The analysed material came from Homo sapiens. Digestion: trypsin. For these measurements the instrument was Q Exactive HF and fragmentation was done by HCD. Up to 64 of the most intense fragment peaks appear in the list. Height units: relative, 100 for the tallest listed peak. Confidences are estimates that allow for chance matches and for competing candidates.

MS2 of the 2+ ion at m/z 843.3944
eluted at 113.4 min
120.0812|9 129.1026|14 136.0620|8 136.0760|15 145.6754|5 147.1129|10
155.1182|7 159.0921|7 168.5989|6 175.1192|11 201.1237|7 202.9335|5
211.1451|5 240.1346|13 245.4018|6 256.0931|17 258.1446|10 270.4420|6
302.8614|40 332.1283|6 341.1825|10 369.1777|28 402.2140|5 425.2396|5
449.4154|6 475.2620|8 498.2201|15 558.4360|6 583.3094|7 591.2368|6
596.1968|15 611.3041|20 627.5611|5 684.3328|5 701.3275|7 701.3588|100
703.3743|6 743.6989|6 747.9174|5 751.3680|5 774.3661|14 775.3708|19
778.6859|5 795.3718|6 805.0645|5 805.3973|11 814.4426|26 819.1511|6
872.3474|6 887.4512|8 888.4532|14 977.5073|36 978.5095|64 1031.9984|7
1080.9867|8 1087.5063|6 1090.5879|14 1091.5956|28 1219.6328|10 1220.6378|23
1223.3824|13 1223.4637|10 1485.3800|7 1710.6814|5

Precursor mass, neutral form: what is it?
The neutral mass is 1684.774 Da, from (m/z − 1.00728) × 2.

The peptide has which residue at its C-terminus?
Arginine, written R.

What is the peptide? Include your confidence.
ADS[+79.9663]IEIYIPEAQTR
Estimated probability: 99%

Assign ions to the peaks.
| m/z | ion |
|---|---|
| 136.08 | imm Y |
| 175.12 | y1 |
| 211.15 | int. IP |
| 256.09 | b3-H3PO4 |
| 369.18 | b4-H3PO4 |
| 475.26 | y4 |
| 498.22 | b5-H3PO4 |
| 596.20 | b5 |
| 611.30 | b6-H3PO4 |
| 684.33 | y6-NH3 |
| 701.36 | y6 |
| 774.37 | b7-H3PO4 |
| 814.44 | y7 |
| 872.35 | b7 |
| 887.45 | b8-H3PO4 |
| 977.51 | y8 |
| 1090.59 | y9 |
| 1219.63 | y10 |